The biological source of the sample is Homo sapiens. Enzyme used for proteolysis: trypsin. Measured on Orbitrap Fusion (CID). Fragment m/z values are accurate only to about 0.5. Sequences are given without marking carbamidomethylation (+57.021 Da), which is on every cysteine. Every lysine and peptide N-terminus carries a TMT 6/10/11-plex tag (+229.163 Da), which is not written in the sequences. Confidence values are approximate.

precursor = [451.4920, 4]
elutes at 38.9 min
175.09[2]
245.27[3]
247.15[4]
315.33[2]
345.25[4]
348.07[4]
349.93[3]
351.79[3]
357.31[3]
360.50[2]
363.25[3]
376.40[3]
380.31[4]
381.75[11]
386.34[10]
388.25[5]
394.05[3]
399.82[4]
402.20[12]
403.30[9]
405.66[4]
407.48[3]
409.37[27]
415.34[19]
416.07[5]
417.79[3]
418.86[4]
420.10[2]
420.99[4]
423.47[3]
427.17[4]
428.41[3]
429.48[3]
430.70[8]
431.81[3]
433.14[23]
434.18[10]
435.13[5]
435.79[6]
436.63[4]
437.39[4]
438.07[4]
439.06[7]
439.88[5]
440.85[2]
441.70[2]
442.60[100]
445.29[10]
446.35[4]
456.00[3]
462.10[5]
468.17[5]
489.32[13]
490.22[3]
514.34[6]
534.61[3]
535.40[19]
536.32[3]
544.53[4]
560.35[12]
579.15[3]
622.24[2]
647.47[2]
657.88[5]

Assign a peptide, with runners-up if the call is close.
{"YSRPQAHSSASGGIR": 0.95}

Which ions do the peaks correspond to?
- 535.40: b7^2+
- 415.34: b9^3+
- 489.32: y5
- 560.35: y6
- 402.20: y4
- 386.34: b8^3+
- 345.25: y3
- 490.22: y5 iso1
- 647.47: y7
- 175.09: y1

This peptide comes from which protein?
Calmodulin-regulated spectrin-associated protein 2 (CAMSAP2, Q08AD1), residues 398 to 412.

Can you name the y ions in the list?
y1, y3, y4, y5, y6 and y7.

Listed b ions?
b7, b8 and b9.